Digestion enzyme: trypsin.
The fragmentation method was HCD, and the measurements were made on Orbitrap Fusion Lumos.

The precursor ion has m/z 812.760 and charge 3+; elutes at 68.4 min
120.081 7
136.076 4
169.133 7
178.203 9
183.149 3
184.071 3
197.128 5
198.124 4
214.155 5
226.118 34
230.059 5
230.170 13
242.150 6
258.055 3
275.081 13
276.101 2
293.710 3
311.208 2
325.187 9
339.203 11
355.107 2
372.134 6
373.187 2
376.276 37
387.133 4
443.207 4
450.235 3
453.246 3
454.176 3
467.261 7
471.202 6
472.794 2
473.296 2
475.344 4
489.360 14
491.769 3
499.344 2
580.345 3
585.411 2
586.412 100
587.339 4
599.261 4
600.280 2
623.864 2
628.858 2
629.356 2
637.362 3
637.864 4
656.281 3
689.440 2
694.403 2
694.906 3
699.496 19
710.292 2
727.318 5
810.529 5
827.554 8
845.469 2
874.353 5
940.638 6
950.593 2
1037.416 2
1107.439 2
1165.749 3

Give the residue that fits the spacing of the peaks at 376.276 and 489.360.
The gap comes to 113.084. The residue that fits is leucine or isoleucine (L/I), residue mass 113.084.

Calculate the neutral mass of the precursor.
2435.258 Da = 3 × (m/z − 1.00728).

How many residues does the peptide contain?
Length: 19 residues.

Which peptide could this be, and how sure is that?
* C[Carbamidomethyl]NPVQGAM[Oxidation]YSFPQIQLPLK[TMT6plex]	very high

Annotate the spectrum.
120.081 imm. F, 136.076 imm. Y, 169.133 int(PV-CO), 197.128 int(PV), 198.124 int(PQ-CO), 214.155 int(QI-CO), 226.118 int(PQ), 230.170 whole tag, 242.150 int(QI), 258.055 b2-NH3, 275.081 b2, 276.101 int(GAM[Oxidation]), 293.710 y3²⁺, 325.187 int(PVQ), 339.203 int(PQI), 355.107 b3-NH3, 372.134 b3, 373.187 int(FPQ), 376.276 y1, 443.207 a4, 453.246 int(PVQGA), 454.176 b4-NH3, 467.261 int(PQIQ), 471.202 b4, 489.360 y2, 580.345 int(PQIQL), 586.412 y3, 599.261 b5, 600.280 int(PVQGAM[Oxidation]), 656.281 b6, 699.496 y4, 710.292 b7-NH3, 727.318 b7, 810.529 y5-NH3, 827.554 y5, 874.353 b8, 940.638 y6, 1037.416 b9, 1165.749 y8